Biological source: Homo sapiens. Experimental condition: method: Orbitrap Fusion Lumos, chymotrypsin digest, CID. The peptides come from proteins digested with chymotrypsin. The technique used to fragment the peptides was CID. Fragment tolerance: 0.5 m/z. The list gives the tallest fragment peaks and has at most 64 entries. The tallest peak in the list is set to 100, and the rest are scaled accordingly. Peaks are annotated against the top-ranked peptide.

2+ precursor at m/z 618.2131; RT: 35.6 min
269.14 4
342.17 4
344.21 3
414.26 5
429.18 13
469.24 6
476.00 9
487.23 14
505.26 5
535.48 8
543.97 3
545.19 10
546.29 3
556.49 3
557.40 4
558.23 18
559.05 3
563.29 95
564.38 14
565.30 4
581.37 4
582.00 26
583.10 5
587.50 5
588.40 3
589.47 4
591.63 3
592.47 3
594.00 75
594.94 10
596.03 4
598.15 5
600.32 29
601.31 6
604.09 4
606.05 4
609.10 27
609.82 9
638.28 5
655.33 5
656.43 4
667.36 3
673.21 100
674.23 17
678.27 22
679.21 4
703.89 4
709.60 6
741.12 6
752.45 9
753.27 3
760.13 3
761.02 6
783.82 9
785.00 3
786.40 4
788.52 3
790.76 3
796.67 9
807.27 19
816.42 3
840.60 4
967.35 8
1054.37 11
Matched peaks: 269.14 (y2) | 429.18 (y3) | 558.23 (y4) | 673.21 (y5) | 786.40 (y6) | 563.29 (b5) | 678.27 (b6) | 807.27 (b7) | 967.35 (b8) | 1054.37 (b9) | 655.33 (y5-H2O) | 545.19 (b5-H2O) | 609.10 (precursor-H2O^2) | 546.29 (b5-H2O M+1) | 559.05 (y4 M+1) | 564.38 (b5 M+1) | 674.23 (y5 M+1) | 679.21 (b6 M+1)
Proposed peptide: SC(cam)SDIDEC(cam)SY
Confidence: 0.99
Modifications: carbamidomethylation on C2 and carbamidomethylation on C8 | Molecular formula: C47H70N12O23S2 | Backbone bonds with an ion: 6 of 9